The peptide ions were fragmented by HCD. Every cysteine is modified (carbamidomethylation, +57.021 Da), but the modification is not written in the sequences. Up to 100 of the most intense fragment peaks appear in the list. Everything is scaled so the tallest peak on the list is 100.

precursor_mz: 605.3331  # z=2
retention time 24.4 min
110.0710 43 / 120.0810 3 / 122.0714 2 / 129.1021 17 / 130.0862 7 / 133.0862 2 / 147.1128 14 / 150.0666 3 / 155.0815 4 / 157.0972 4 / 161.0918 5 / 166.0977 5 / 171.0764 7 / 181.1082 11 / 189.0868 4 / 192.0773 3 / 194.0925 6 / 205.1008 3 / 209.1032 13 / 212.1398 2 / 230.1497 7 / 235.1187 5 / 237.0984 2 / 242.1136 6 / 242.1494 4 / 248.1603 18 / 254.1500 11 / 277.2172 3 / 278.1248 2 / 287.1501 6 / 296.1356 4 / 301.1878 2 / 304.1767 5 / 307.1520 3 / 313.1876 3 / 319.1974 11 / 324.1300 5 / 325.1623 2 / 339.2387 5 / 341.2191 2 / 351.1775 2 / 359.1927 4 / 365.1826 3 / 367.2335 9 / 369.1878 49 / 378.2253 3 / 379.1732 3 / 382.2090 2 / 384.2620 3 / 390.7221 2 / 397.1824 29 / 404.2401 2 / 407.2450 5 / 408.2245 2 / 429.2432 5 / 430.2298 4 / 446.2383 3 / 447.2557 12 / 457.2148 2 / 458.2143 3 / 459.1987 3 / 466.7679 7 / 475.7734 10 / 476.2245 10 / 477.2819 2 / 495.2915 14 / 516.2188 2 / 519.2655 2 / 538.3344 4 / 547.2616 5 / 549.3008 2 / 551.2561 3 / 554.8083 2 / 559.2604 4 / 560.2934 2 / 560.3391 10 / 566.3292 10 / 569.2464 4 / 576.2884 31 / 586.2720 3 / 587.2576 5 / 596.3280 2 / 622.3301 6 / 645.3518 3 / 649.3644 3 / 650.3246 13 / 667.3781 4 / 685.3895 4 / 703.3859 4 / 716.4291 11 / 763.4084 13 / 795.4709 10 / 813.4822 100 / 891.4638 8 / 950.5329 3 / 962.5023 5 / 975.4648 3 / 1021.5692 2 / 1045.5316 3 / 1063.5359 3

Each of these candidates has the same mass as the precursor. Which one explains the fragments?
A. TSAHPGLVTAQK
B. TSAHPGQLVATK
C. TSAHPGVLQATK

TSAHPGVLQATK, option C. b and y ions that find a matching peak: 15 for A, 17 for B and 21 for C.

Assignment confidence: firm
Identified fragments: 110.0710 is immonium H | 129.1021 is y1-H2O | 130.0862 is y1-NH3 | 147.1128 is y1 | 155.0815 is int PG | 157.0972 is int GV | 161.0918 is a2 | 171.0764 is b2-H2O | 181.1082 is int AH-CO | 189.0868 is b2 | 209.1032 is int AH | 230.1497 is y2-H2O | 235.1187 is int HP | 242.1136 is b3-H2O | 242.1494 is int LQ | 248.1603 is y2 | 254.1500 is int PGV | 278.1248 is int SAH-H2O | 296.1356 is int SAH | 301.1878 is y3-H2O | 313.1876 is int LQA | 319.1974 is y3 | 341.2191 is int VLQ | 367.2335 is int PGVL | 369.1878 is a4 | 379.1732 is b4-H2O | 382.2090 is b8²⁺ | 397.1824 is b4 | 407.2450 is y8²⁺ | 429.2432 is y4-H2O | 430.2298 is y4-NH3 | 446.2383 is b9²⁺ | 447.2557 is y4 | 466.7679 is y9-H2O²⁺ | 475.7734 is y9²⁺ | 476.2245 is b5-H2O | 495.2915 is int PGVLQ | 551.2561 is b6 | 554.8083 is y11²⁺ | 560.3391 is y5 | 566.3292 is int PGVLQA | 596.3280 is precursor-H2O²⁺ | 622.3301 is a7 | 650.3246 is b7 | 716.4291 is y7 | 763.4084 is b8 | 795.4709 is y8-H2O | 813.4822 is y8 | 891.4638 is b9 | 950.5329 is y9 | 962.5023 is b10 | 1021.5692 is y10 | 1045.5316 is b11-H2O